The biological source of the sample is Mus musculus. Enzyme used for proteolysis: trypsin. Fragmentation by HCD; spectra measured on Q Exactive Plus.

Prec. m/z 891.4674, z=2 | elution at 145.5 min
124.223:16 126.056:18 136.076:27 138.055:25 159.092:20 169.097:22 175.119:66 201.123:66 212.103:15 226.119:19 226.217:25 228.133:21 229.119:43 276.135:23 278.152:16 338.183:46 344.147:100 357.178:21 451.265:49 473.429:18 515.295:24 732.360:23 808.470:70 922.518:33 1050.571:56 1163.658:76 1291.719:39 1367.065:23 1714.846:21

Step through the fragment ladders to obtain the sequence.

In neutral form, the 2+ precursor at m/z 891.4674 has a mass of 1780.920 Da.

Stepping through the y ions from the C-terminus, beginning from water plus a proton (19.018):
y1 175.119: +156.101 = R
y2 338.183: +163.064 = Y
y3 451.265: +113.082 = L/I
y(n) 808.470: +357.205 = an open gap
y(n) 922.518: +114.048 = N
y(n) 1050.571: +128.053 = Q
y(n) 1163.658: +113.087 = L/I
y(n) 1291.719: +128.061 = Q
What is left from the last y ion to MH+: 490.21 = an open gap

b-ion ladder, read starting at the N-terminus, from a single proton (1.007):
b2 229.119: +228.112 = a gap that fits D + L/I, or E + V, or M + P (order open)
b3 344.147: +115.028 = D
b(n) 732.360: +388.213 = an open gap

b 344.147 plus y 1291.719 differs from the neutral mass plus two protons by 147.07 = F

Together the steps give {228.112}DFQLQN{357.205}LYR, with each open stretch written as its mass. Read L as L or I.

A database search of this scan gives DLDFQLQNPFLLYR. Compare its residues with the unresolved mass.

The gap of 228.112 is DL, calculated 228.111.
The gap of 357.205 is PFL, calculated 357.205.
Its calculated mass is 1780.915 Da, and the precursor gives 1780.920.

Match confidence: very strong, 99%
Fragment matches:
136.076 immonium Y
175.119 y1
201.123 a2
212.103 internal NP
229.119 b2
276.135 internal FQ
338.183 y2
344.147 b3
451.265 y3
732.360 b6
808.470 y6
922.518 y7
1050.571 y8
1163.658 y9
1291.719 y10